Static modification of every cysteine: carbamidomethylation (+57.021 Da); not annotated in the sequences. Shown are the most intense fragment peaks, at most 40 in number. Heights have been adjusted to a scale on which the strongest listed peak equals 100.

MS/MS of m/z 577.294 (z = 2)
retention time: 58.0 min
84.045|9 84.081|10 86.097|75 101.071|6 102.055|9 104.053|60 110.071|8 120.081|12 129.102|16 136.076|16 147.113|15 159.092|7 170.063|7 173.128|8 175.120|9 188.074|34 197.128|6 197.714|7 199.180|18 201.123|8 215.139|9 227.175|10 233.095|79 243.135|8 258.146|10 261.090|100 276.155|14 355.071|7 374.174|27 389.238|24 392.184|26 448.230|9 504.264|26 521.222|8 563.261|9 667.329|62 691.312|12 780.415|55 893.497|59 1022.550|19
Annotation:
147.11,y1 +K
276.16,y2 +E
389.24,y3 +L
504.26,y4 +D
667.33,y5 +Y
780.42,y6 +I
893.50,y7 +L
261.09,b2 +ME
374.17,b3 +L
129.10,y1-H2O
258.15,y2-H2O
233.10,a2
199.18,int(LI-CO)
215.14,int(EL-CO)
227.18,int(LI)
243.14,int(EL)
392.18,int(IYD)
521.22,int(YDLE)
84.05,imm. E-H2O
84.08,imm. K-NH3
86.10,imm. L/I
102.06,imm. E
104.05,imm. M
136.08,imm. Y
Best match: MELIYDLEK (0.99)
Modified residues: none; Theoretical neutral mass: 1152.5737 Da; Bonds covered: 7 of 8; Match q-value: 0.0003; Specificity: one end was not made by the enzyme

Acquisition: The sample under study is from Sordaria macrospora. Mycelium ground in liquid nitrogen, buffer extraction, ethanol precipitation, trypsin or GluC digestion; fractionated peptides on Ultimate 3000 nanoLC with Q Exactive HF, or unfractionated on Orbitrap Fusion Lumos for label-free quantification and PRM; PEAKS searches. The sample: strain: R19027 (wild type); genotype: wild type; genome: PRJNA391581; material: mycelium; time: 7 days; medium: BMM liquid medium; method: trypsin digestion, pH 8. The protease here was trypsin.